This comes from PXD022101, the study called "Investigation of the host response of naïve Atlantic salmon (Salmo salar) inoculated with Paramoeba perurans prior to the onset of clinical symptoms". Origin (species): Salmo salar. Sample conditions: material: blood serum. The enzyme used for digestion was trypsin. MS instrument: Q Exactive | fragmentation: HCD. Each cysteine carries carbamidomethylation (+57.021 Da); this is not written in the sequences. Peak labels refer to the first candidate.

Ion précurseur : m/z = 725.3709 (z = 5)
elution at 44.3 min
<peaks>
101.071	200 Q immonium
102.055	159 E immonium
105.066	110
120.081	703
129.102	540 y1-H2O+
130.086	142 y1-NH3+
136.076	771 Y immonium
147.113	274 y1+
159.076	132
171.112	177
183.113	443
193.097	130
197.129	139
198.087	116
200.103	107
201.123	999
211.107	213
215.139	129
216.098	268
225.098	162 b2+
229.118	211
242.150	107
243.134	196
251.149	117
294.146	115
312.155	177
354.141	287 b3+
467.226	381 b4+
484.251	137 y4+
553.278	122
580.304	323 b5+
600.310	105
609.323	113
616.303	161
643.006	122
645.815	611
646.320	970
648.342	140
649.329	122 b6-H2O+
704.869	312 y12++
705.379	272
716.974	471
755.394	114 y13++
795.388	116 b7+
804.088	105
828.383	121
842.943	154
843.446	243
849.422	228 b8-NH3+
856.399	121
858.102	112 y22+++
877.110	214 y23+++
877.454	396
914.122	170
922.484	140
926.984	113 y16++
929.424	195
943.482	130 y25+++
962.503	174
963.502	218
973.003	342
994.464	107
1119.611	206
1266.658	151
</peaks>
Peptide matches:
- SHELISQAQGYLEEGKTEITPLTDKIQEHAEK [fairly high, 90%]
Calculated monoisotopic mass: 3621.8162 Da | Precursor mass error: +0.5 ppm | Explained intensity: 32% | Bonds covered: 12 of 31 | From protein: Type-4 ice-structuring protein LS-12 (AFP4, B9EPP5) | Species: Salmo salar